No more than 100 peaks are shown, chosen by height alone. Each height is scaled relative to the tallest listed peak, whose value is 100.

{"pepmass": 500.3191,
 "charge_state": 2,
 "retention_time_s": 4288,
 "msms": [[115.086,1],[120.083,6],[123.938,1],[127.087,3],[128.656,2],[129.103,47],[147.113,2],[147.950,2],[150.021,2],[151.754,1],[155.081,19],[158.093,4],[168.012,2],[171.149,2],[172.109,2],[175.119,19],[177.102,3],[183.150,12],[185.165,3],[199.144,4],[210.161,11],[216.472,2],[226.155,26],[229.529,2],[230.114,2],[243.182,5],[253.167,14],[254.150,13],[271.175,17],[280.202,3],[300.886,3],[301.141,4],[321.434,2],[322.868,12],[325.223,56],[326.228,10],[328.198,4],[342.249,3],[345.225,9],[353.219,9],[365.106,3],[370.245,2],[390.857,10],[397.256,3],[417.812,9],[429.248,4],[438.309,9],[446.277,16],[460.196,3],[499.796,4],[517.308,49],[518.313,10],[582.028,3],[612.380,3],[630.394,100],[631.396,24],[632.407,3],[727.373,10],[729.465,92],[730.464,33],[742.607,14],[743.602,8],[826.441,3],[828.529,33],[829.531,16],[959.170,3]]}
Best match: (+43.01)-KVVLATGLR (90%)
Modifications: carbamylation on the N-terminus | Molecular formula: C44H82N14O12 | Precursor mass error: -0.0 ppm | Backbone bonds with an ion: 7 of 8 | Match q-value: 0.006 | Neutral mass: 998.624 Da
Explained peaks:
630.394 y6
729.465 y7
517.308 y5
730.464 y7 M+1
828.529 y8
631.396 y6 M+1
175.119 y1
271.175 b2
446.277 y4
829.531 y8 M+1
253.167 b2-18
254.150 b2-17
518.313 y5 M+1
353.219 b3-17
345.225 y3
243.182 a2
199.144 internal-VV
328.198 y3-17
158.093 y1-17
429.248 y4-17
342.249 a3
612.380 y6-18
370.245 b3
172.109 b1
171.149 internal-VV-28
230.114 internal-ATG

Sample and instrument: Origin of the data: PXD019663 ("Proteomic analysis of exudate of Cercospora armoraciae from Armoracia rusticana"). The sample under study is from Cercospora armoraciae. Sample details: material: hyphal exudate droplets; medium: potato dextrose agar; time: 20 days growth. The enzyme used for digestion was trypsin. Measurements were performed with Orbitrap Fusion Lumos as the instrument.